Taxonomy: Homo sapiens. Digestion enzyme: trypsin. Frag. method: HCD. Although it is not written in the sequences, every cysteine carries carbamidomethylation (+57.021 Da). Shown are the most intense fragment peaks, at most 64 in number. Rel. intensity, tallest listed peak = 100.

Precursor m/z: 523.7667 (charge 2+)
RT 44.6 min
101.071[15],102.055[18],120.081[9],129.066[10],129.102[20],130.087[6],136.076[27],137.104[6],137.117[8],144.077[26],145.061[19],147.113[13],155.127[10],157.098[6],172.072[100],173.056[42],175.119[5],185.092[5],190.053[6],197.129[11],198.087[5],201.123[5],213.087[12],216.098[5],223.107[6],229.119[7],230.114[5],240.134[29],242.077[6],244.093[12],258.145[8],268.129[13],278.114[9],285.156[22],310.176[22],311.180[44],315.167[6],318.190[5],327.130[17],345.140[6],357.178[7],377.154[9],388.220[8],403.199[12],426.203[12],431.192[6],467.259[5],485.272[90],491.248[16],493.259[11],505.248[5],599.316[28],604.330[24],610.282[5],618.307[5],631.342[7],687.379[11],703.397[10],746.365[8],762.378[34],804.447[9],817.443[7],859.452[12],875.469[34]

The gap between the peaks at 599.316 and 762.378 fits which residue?
The residue matching the gap of 163.062 is tyrosine (Y), residue mass 163.063.

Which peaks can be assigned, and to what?
147.11 -> y1 | 388.22 -> y4 | 485.27 -> y5 | 599.32 -> y6 | 762.38 -> y7 | 875.47 -> y8 | 172.07 -> b1 | 285.16 -> b2 | 129.10 -> y1-H2O | 130.09 -> y1-NH3 | 467.26 -> y5-H2O | 268.13 -> b2-NH3 | 431.19 -> b3-NH3 | 144.08 -> a1 | 145.06 -> internal SG | 157.10 -> internal PS-CO | 185.09 -> internal PS | 278.11 -> internal YN | 101.07 -> Q immonium | 136.08 -> Y immonium

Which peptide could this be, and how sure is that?
(carb)-QIYNPPSGK [0.99]

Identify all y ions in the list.
y1, y4, y5, y6, y7 and y8.

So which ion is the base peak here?
m/z 172.072 is b1: the first residue (Q), charge 1+.

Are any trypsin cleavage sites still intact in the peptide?
There are none.